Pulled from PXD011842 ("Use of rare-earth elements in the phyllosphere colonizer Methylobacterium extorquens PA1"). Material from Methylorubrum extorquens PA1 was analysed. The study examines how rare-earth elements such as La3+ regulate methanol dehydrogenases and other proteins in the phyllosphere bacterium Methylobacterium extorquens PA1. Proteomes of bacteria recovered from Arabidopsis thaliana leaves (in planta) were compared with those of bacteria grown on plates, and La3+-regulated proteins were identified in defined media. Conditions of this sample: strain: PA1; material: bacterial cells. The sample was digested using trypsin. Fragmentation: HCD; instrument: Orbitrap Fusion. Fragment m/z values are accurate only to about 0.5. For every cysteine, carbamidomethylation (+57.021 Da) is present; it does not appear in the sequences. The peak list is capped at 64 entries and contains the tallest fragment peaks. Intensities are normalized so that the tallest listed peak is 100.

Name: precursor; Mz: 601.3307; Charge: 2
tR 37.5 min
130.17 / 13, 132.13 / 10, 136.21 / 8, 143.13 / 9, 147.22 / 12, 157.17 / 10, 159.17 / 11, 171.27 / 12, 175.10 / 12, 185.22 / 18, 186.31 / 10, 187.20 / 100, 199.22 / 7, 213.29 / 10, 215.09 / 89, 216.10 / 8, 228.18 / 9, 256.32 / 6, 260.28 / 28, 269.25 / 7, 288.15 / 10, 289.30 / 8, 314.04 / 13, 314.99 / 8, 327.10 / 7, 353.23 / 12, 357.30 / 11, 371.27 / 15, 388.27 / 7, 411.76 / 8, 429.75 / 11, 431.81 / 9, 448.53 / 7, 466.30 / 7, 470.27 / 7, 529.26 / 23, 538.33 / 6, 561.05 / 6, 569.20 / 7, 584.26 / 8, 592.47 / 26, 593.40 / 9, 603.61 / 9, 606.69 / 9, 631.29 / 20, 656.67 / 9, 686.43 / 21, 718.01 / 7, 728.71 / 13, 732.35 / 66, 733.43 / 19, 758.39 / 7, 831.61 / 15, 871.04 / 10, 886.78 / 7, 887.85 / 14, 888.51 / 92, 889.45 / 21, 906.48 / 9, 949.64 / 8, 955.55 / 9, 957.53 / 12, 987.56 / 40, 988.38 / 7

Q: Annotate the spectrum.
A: y(1) = 175.10 | y(3) = 388.27 | y(5) = 631.29 | y(6) = 732.35 | y(8) = 888.51 | y(9) = 987.56 | b(2) = 215.09 | b(4) = 371.27 | b(5) = 470.27 | y(1)-H2O = 157.17 | b(4)-H2O = 353.23 | a(2) = 187.20 | prec-H2O^2 = 592.47 | y(6) 13C = 733.43 | y(8) 13C = 889.45 | y(9) 13C = 988.38

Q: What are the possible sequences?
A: {"TLVGVTNEVNR": 0.99}

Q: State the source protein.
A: Outer membrane protein assembly factor BamA (bamA, A0A2N9ASX0), residues 318 to 328.

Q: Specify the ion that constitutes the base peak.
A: Ion a(2) is the peak at m/z 187.20: the first 2 residues (TL), charge 1+, minus CO.